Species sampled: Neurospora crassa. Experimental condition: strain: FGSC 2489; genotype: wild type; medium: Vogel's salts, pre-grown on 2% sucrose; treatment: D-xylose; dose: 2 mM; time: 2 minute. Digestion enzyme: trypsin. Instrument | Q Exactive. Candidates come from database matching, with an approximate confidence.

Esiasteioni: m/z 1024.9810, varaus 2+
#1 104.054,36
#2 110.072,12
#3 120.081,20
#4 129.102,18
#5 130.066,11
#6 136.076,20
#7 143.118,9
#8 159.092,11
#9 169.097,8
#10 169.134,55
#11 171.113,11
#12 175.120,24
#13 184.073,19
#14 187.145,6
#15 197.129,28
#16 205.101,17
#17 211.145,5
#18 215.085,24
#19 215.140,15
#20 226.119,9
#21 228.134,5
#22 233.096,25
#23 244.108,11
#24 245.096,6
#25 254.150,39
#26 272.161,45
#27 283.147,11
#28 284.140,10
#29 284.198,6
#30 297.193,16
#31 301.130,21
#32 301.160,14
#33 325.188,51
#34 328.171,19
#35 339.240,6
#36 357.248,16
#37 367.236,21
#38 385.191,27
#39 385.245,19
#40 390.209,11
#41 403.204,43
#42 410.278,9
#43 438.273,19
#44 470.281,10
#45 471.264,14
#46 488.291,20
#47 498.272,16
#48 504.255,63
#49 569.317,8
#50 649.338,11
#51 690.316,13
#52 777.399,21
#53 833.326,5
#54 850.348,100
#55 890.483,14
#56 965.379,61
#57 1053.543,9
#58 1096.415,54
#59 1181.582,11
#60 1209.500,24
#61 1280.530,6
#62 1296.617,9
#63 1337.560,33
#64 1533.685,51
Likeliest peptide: MTLGLPVGAIMN(+0.98)C(+57.02)ADNSGAR (very strong)
Matched intensity: 73%; Cleavages seen: 13 of 19; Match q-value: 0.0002
Fragment assignments: 175.120 is y1, 390.209 is y4, 504.255 is y5, 690.316 is y7, 850.348 is y8, 965.379 is y9, 1096.415 is y10, 1209.500 is y11, 1280.530 is y12, 1337.560 is y13, 1533.685 is y15, 233.096 is b2, 403.204 is b4, 833.326 is y8-NH3, 215.085 is b2-H2O, 328.171 is b3-H2O, 385.191 is b4-H2O, 498.272 is b5-H2O, 205.101 is a2, 143.118 is LG-CO internal, 169.134 is PV-CO internal, 171.113 is LG internal, 187.145 is TL-CO internal, 197.129 is PV internal, 211.145 is LP internal, 215.140 is TL internal, 228.134 is VGA internal, 254.150 is PVG internal, 272.161 is TLG internal, 284.198 is LGL internal, 325.188 is PVGA internal, 367.236 is GLPV internal, 385.245 is TLGL internal, 438.273 is PVGAI internal, 569.317 is PVGAIM internal, 104.054 is imm(M)